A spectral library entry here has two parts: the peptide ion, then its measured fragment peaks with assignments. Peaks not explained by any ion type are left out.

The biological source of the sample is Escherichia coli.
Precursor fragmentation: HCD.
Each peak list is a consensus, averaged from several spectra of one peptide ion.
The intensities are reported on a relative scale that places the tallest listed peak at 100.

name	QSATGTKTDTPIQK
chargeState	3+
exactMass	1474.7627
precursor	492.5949
  Peak m/z  INTENSITY        Ion
   129.102        100    y1-H2O+
   130.086         23    y1-NH3+
   147.113         39        y1+
   198.087          8    b2-H2O+
   199.071          8    b2-NH3+
   243.158         10       y4++
   257.161         14    y2-H2O+
   258.144         23    y2-NH3+
   275.171         17        y2+
   339.203          9 internal PIQ
   371.154          8    b4-NH3+
   465.767          7       y8++
   485.308         30        y4+
   486.591         25 prec-H2O+++
   487.238          7  b10-H2O++
   544.801         19      y10++
   586.354         17        y5+
   595.326         20      y11++
   630.844         10      y12++
   701.383         12        y6+
   802.430         25        y7+
   873.394          6    b9-NH3+
Confidence: very strong, 99%

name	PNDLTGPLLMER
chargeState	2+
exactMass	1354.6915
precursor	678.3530
  Peak m/z  INTENSITY        Ion
   102.055         13 E immonium
   175.119         42        y1+
   184.108         13        a2+
   197.128         17 internal LT-H2O
   212.103         44        b2+
   215.139         13 internal LT
   230.077         11 internal ND
   310.103          9    b3-NH3+
   327.130        100        b3+
   412.219         14        a4+
   435.200         12        y3+
   440.212         13        b4+
   548.285          7        y4+
   758.420         26        y6+
   815.443         63        y7+
   916.491         69        y8+
  1029.570         19        y9+
  1144.595         22       y10+
  1258.637         17       y11+
Confidence: very strong, 99%